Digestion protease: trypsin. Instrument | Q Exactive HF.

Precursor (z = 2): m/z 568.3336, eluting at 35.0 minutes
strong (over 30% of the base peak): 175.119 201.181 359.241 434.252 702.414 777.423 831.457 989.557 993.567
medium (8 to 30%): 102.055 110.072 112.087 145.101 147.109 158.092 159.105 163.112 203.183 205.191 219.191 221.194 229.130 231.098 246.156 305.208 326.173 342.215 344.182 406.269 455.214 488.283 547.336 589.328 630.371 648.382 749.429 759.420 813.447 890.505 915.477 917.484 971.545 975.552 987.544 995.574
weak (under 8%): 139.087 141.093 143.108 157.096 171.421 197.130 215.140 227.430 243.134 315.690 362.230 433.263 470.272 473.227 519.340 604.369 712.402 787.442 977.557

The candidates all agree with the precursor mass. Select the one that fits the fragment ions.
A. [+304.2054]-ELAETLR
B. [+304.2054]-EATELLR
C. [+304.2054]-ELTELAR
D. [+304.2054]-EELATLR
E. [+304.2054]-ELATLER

Candidate C.

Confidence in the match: 99%
Fragment assignments: y1 175.119; b1 434.252; y6 702.414; b4 777.423; y3 359.241; y1-NH3 158.092; y5 589.328; y2-NH3 229.130; E immonium 102.055; b2 547.336; y4 488.283; int LTE 344.182; b3 648.382; b4-H2O 759.420; R-NH3 immonium 112.087; b3-H2O 630.371; int TE 231.098; y2 246.156; b5 890.505; a4 749.429; y3-NH3 342.215; int EL 243.134; int LT 215.140; y4-H2O 470.272; a2 519.340